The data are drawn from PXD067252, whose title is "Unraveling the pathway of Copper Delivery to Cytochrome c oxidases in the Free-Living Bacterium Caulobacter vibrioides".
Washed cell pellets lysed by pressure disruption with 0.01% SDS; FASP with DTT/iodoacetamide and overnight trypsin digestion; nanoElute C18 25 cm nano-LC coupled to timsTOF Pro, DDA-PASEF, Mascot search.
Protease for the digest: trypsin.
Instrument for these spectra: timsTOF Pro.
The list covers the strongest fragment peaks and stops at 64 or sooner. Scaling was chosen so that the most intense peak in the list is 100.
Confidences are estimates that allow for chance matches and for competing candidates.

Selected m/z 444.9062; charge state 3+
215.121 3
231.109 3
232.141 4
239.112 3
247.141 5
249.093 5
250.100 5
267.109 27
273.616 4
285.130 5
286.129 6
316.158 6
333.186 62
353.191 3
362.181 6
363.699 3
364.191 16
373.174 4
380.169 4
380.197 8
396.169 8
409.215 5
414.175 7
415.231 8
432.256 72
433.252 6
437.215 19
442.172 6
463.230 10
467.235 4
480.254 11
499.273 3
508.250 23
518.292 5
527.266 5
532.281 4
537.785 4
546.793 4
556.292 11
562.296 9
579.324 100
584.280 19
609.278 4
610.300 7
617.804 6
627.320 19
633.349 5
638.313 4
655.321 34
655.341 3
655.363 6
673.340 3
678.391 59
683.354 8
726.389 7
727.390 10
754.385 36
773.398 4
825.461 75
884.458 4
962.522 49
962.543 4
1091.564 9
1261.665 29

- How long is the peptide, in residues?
  12 amino acid residues.

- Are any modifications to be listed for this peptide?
  Modifications to report: none.

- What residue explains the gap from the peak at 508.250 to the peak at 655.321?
  The gap equals 147.071 and corresponds to phenylalanine (F), which has a residue mass of 147.068.

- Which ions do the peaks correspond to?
  m/z 232.141: y2
m/z 333.186: y3
m/z 432.256: y4
m/z 579.324: y5
m/z 678.391: y6
m/z 825.461: y7
m/z 962.522: y8
m/z 1091.564: y9
m/z 1261.665: y11
m/z 508.250: b5
m/z 655.321: b6
m/z 754.385: b7
m/z 316.158: y3-NH3
m/z 415.231: y4-NH3
m/z 562.296: y5-NH3
m/z 480.254: a5
m/z 627.320: a6
m/z 726.389: a7
m/z 239.112: internal EH-CO
m/z 267.109: internal EH
m/z 396.169: internal EHF-H2O
m/z 414.175: internal EHF
m/z 437.215: internal GIEH

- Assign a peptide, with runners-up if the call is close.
  * AGIEHFVFVTGR [near certain]

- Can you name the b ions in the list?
  b5, b6 and b7.